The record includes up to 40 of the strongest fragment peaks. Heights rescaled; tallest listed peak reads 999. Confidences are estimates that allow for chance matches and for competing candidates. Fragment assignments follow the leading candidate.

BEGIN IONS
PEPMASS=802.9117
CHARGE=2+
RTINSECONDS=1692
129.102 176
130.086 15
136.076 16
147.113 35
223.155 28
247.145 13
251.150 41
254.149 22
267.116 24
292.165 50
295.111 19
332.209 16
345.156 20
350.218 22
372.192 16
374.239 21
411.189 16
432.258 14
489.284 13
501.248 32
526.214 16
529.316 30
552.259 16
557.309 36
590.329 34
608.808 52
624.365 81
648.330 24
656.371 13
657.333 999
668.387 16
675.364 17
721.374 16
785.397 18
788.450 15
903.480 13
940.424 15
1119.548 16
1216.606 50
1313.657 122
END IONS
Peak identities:
y1: 147.113
y3: 374.239
y6: 675.364
y7: 788.450
y8: 903.480
y10: 1119.548
y11: 1216.606
y11 2+: 608.808
y12: 1313.657
y12 2+: 657.333
y13 2+: 721.374
b2: 292.165
y1-H2O: 129.102
y1-NH3: 130.086
y12-H2O 2+: 648.330
b3-NH3: 372.192
PPTD internal: 411.189
PPTDD internal: 526.214
Imm-Y: 136.076
Peptide candidates:
1. YKPPTDDLTAENLK | 99%
Modified residues: none
Theoretical neutral mass: 1603.8094 Da
Precursor mass error: -0.3 ppm
Bonds covered: 9 of 13
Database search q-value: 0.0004
Protein's organism: Psylliodes chrysocephalus
Order taken from the database: T5-D6, T9-E11, N12-L13

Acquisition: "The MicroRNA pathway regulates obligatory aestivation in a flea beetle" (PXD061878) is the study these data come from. Material from Psylliodes chrysocephalus was analysed. Recorded for this sample: material: whole body, adult females (pool of 4). The protease used was trypsin. MS instrument: Q Exactive | fragmentation: HCD.